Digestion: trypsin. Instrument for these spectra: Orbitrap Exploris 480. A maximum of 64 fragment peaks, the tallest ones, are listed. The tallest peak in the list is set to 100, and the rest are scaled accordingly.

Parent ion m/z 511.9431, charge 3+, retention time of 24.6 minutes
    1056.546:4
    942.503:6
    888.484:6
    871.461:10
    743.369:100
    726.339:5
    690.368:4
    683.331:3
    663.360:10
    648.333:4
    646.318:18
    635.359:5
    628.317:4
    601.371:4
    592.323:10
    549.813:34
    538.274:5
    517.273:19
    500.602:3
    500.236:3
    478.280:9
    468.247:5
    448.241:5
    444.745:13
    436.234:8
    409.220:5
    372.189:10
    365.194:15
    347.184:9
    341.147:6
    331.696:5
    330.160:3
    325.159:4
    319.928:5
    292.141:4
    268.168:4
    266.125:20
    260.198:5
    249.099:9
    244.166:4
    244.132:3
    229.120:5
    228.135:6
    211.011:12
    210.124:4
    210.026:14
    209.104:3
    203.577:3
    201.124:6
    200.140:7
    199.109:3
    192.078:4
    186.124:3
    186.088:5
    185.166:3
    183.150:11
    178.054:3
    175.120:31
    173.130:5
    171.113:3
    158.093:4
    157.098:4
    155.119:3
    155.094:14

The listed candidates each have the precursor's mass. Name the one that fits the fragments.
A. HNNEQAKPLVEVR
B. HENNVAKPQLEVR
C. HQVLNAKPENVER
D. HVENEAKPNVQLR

The answer is C. Count of matched b and y ions: 1 for A, 1 for B, 14 for C and 1 for D.

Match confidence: confident, 99%
Peak assignments: y1-NH3 158.093, y1 175.120, internal NA 186.088, internal AK 200.140, internal VE-CO 201.124, internal QV 228.135, internal VE 229.120, b2-NH3 249.099, b2 266.125, internal PEN 341.147, b3-H2O 347.184, b3 365.194, y6(2+) 372.189, y7(2+) 436.234, b4 478.280, y4 517.273, b5 592.323, a6 635.359, y5 646.318, b6 663.360, y12-NH3(2+) 690.368, y6-NH3 726.339, y6 743.369, y7 871.461, y8 942.503, y9 1056.546